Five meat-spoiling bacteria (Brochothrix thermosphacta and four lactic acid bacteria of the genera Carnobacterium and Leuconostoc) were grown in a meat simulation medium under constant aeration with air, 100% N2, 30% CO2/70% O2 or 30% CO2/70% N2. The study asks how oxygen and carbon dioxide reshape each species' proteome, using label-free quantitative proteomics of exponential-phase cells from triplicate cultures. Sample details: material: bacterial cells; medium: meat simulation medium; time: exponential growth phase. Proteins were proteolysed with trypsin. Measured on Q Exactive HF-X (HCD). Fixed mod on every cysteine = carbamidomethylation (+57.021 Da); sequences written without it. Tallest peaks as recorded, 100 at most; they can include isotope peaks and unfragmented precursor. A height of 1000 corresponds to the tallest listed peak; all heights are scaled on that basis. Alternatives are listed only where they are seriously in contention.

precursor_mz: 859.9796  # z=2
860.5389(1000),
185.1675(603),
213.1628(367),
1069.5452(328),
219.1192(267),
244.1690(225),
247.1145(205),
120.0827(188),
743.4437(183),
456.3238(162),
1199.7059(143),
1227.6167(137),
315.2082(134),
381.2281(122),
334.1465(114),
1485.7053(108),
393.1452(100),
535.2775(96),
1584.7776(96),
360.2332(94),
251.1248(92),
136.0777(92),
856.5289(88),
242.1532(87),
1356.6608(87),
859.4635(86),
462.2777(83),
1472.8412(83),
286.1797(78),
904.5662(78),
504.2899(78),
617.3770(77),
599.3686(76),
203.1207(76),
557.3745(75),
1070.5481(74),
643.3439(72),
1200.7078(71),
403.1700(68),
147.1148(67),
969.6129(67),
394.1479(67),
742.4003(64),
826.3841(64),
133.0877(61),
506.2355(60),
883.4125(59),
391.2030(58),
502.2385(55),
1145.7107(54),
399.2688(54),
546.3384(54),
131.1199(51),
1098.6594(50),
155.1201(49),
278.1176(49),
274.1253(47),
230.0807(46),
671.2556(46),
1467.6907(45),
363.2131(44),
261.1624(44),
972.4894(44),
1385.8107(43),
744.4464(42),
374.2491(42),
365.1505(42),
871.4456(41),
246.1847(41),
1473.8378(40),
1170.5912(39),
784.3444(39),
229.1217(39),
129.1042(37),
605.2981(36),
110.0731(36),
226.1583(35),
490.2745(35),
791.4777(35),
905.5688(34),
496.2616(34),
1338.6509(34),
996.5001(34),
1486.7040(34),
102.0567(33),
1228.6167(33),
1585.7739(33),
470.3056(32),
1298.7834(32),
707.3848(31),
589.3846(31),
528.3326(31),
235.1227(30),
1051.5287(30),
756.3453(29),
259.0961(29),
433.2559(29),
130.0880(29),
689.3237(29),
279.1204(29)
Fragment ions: 147.1148 y1 +K | 246.1847 y2 +V | 456.3238 y4 +PI | 557.3745 y5 +T | 743.4437 y7 +GE | 856.5289 y8 +I | 969.6129 y9 +L | 1098.6594 y10 +E | 1199.7059 y11 +T | 1298.7834 y12 +V | 1385.8107 y13 +S | 1472.8412 y14 +S | 247.1145 b2 +M[+15.9949]V | 334.1465 b3 +S | 129.1042 y1-H2O | 130.0880 y1-NH3 | 403.1700 b4-H2O | 502.2385 b5-H2O | 219.1192 a2 | 102.0567 imm. E | 744.4464 y7 isotope | 1200.7078 y11 isotope | 1473.8378 y14 isotope
Assignment: M[+15.9949]VSSVTELIGETPIVK
Certainty: high
Mods: oxidation on M1 | Formula: C75H131N17O26S | Monoisotopic mass: 1717.9172 Da | Precursor error: +16.0 ppm | Matched intensity: 23% | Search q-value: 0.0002 | From protein: Cysteine synthase (cysK, A0A7Z8CYT5) | Residues: 4-19 | Protein's organism: Carnobacterium divergens | Order taken from the database: M1-V2, G10-E11, P13-I14